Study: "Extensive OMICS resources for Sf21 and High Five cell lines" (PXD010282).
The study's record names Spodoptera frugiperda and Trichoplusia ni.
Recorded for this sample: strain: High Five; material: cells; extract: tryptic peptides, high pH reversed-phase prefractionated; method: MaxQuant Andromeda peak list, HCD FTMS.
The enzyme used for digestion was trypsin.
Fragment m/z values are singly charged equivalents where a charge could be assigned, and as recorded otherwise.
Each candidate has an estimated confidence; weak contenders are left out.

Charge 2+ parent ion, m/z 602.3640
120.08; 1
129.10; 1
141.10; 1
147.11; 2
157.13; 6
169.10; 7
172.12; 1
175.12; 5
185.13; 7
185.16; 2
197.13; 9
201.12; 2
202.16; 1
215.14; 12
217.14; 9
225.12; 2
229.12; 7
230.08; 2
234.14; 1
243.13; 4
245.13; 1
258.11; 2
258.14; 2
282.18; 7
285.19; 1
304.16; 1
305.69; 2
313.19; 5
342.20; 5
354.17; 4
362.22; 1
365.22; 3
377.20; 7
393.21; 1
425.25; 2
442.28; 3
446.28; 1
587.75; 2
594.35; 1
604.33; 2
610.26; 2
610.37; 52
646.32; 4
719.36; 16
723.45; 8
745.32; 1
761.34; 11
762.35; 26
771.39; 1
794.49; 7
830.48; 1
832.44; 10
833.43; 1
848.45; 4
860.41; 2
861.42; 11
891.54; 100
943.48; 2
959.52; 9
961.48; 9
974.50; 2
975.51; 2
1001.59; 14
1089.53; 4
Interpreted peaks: y1 +R = 175.12 | y4 +PAV = 442.28 | y6 +PA = 610.37 | y6^2 = 305.69 | y7 +L = 723.45 | y7^2 = 362.22 | y8 +A = 794.49 | y9 +P = 891.54 | y9^2 = 446.28 | b2 +LA = 185.13 | b3 +Q = 313.19 | b6 +PAL = 594.35 | y4-NH3 = 425.25 | b4-NH3 = 393.21 | a2 = 157.13 | a3 = 285.19 | int. PA-CO = 141.10 | int. PA = 169.10 | int. PAL = 282.18
Interpretation: LAQPALPAPAVR
Confidence: 0.99
Alternative assignments: none in contention
Calculated mass: 1202.7135 Da
Explained intensity: 50%
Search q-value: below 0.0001
Precursor neutral mass: 1202.713 Da